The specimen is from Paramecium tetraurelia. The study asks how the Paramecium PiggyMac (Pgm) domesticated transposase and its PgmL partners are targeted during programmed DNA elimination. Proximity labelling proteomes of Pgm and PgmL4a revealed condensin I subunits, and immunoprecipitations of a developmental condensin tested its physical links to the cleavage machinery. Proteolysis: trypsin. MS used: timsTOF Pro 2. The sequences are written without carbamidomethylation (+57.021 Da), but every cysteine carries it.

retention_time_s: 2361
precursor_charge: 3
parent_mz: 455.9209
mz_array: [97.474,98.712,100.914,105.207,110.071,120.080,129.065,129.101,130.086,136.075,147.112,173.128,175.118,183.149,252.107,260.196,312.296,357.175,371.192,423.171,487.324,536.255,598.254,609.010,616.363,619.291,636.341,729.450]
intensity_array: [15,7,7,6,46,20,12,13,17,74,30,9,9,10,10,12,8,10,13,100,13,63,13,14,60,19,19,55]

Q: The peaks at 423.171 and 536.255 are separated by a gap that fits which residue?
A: The interval measures 113.084 and matches leucine or isoleucine (L/I), residue mass 113.084.

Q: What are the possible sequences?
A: {"HNGNLTLEQVIK": "near certain"}

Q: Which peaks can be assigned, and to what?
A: Imm-H (110.071) | y1-H2O (129.101) | y1-NH3 (130.086) | y1 (147.112) | b2 (252.107) | y2 (260.196) | int(EQV) (357.175) | int(LEQ) (371.192) | b4 (423.171) | y4 (487.324) | b5 (536.255) | y5 (616.363) | b6-H2O (619.291) | y6 (729.450)